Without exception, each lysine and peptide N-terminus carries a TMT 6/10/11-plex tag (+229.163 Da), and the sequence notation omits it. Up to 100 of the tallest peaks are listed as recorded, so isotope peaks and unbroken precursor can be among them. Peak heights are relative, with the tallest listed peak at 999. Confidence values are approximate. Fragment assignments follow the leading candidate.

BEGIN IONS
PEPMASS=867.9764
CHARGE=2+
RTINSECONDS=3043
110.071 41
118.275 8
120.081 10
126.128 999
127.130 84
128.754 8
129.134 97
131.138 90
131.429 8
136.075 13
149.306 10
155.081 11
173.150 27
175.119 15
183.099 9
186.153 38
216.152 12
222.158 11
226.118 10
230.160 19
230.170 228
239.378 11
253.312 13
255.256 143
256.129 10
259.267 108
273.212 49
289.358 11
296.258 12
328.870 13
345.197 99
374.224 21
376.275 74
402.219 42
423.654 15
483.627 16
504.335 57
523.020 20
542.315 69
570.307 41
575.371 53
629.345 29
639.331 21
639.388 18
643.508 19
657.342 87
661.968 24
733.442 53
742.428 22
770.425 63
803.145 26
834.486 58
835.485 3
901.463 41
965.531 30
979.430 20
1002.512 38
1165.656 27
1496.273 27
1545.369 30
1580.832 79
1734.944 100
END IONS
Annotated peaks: 126.128 tag reporter; 127.130 tag reporter; 129.134 tag reporter; 131.138 tag reporter; 226.118 int. GPA; 230.170 intact tag; 256.129 int. PAS; 345.197 b1; 374.224 a2; 376.275 y1; 402.219 b2; 504.335 y2; 542.315 a4; 570.307 b4; 575.371 y3; 629.345 a5; 639.331 b5-H2O; 657.342 b5; 733.442 y5; 742.428 a6; 770.425 b6; 834.486 y6; 835.485 y6 isotope; 901.463 b7; 965.531 y7; 1002.512 b8; 1165.656 y9; 1734.944 precursor
First choice: DGPASLMTSAAQK
Chance of being right: 99%
Other contenders: none
Mods: only the fixed ones
Calculated mass: 1733.9388 Da

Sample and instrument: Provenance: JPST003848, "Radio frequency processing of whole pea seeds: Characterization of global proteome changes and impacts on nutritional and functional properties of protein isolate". Sample species: Lathyrus oleraceus subsp. oleraceus. Experimental condition: material: seed protein isolate. Proteolysis: trypsin. Mass spectrometer used: Q Exactive.